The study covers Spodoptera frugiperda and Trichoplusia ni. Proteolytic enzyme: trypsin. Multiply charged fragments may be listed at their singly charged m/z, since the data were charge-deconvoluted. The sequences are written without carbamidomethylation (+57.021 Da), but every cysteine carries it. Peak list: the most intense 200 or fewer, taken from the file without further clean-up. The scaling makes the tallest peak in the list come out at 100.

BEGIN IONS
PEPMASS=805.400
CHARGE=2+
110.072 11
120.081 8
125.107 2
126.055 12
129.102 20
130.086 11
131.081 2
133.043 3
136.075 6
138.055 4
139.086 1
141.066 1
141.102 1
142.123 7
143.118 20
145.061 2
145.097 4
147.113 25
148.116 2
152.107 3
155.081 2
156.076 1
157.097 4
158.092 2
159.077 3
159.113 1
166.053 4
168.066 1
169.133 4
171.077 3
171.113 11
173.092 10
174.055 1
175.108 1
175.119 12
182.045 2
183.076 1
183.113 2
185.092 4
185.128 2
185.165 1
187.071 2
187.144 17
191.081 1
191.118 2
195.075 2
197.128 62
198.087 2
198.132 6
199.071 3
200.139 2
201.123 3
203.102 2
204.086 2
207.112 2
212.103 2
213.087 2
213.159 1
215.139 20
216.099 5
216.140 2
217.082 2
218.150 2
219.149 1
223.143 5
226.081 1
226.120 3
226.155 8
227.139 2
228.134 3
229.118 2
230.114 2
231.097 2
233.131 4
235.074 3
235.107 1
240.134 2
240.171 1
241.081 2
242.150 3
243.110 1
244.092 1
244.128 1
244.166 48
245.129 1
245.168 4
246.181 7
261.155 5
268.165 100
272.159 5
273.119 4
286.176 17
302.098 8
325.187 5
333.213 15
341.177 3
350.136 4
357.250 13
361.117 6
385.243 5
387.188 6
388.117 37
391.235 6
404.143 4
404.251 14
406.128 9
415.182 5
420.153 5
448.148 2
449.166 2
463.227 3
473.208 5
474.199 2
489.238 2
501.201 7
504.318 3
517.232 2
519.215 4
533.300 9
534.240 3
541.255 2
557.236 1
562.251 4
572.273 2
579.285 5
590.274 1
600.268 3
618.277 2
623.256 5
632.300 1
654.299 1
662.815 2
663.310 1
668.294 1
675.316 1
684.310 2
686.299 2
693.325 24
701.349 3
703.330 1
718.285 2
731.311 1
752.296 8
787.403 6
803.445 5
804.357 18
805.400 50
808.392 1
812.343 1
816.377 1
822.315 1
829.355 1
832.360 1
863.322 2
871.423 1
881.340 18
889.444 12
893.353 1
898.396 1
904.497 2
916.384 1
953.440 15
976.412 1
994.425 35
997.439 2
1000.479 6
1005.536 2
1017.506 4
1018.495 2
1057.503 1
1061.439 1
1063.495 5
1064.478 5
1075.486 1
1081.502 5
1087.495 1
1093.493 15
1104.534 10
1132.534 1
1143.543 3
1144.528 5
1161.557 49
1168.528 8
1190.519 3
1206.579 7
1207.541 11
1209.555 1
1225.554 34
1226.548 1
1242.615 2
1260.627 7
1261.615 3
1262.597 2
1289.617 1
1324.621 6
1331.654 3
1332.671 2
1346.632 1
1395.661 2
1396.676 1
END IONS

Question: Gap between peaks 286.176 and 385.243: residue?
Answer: For a gap of 99.067, the match is valine (V), with residue mass 99.068.

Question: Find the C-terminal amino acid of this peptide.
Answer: Lysine, written K.

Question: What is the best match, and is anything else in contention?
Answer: LTAVGSQM(ox)LCEASVK
Certainty: near certain, 99%
Also possible: none

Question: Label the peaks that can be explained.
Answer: y1 147.113, y2 246.181, y3 333.213, y4 404.251, y6 693.325, y8 953.440, y9 1081.502, y9++ 541.255, y10 1168.528, y11 1225.554, y12 1324.621, y12++ 662.815, y13 1395.661, b2 215.139, b3 286.176, b4 385.243, y1-H2O 129.102, y1-NH3 130.086, y6-H2O 675.316, y8-CH4SO 889.444, y9-CH4SO 1017.506, y9-H2O 1063.495, y9-NH3 1064.478, y10-CH4SO 1104.534, y11-CH4SO 1161.557, y11-H2O 1207.541, y12-CH4SO 1260.627, y12-NH3++ 654.299, y13-CH4SO 1331.654, b2-H2O 197.128, b3-H2O 268.165, a2 187.144, a4 357.250, precursor++ 805.400, int(AS-CO) 131.081, int(AS-H2O) 141.066, int(AV-CO) 143.118, int(GS) 145.061, int(TA-CO) 145.097, int(TA-H2O) 155.081, int(VG) 157.097, int(AS) 159.077, int(AV) 171.113, int(TA) 173.092, int(SQ-H2O) 198.087, int(SQ) 216.099, int(VGS-H2O) 226.120, int(AVG) 228.134, int(VGS) 244.128, int(TAV) 272.159, int(GSQ) 273.119, int(CEA) 361.117, int(EASV) 387.188, int(GSQM(ox)) 420.153, int(CEAS) 448.148, int(LCEA) 474.199, imm. C(cam) 133.043, y1 iso1 148.116, b2-H2O iso1 198.132, b2 iso1 216.140, y11 iso1 1226.548, y13 iso1 1396.676

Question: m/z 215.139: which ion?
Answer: At m/z 215.139: b2, corresponding to the first 2 residues (LT), charge 1+.

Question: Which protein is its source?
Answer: Autophagy-related protein 2 (SFRICE_002987, A0A2H1W423, Spodoptera frugiperda), residues 594 to 608; the same sequence is also encoded elsewhere (other genes: 1).

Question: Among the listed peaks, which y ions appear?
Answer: y1, y2, y3, y4, y6, y8, y9, y10, y11, y12 and y13.

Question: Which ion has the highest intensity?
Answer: mz=268.165; ion=b3-H2O; description=the first 3 residues (LTA), charge 1+ after loss of water